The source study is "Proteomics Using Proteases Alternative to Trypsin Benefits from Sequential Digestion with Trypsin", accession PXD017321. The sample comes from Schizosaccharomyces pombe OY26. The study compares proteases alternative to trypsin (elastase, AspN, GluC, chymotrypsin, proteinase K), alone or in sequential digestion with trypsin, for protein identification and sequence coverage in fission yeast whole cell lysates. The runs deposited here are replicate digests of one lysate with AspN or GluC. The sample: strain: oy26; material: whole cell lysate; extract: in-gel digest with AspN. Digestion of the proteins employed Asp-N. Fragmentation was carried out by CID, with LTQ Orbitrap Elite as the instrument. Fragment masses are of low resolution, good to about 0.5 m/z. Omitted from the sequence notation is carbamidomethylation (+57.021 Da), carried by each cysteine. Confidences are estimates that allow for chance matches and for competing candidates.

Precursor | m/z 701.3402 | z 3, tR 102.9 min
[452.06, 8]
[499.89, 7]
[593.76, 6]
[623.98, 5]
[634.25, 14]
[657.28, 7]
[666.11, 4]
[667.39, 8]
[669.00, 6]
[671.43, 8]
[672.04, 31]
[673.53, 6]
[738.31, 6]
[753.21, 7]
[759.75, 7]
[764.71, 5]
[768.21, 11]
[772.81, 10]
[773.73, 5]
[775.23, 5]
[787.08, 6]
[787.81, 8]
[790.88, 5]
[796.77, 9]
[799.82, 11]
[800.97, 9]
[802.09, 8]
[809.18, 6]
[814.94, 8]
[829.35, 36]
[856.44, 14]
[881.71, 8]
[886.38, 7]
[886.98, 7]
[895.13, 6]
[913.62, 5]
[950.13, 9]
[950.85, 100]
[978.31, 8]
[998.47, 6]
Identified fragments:
ion	m/z
b5	657.28
b8	998.47
b8^2	499.89
b12^2	772.81
b13^2	829.35
b14^2	886.38
b15^2	950.85
b15^3	634.25
b16^3	672.04
b6-18	738.31
ID: DCHLMVIEPERYIDQLA (99%)
Modifications: only the fixed ones
Molecular formula: C91H144N24O29S2
Theoretical neutral mass: 2100.9972 Da
Precursor error: +0.7 ppm
Share of listed intensity explained: 50%
Bonds covered: 7 of 16
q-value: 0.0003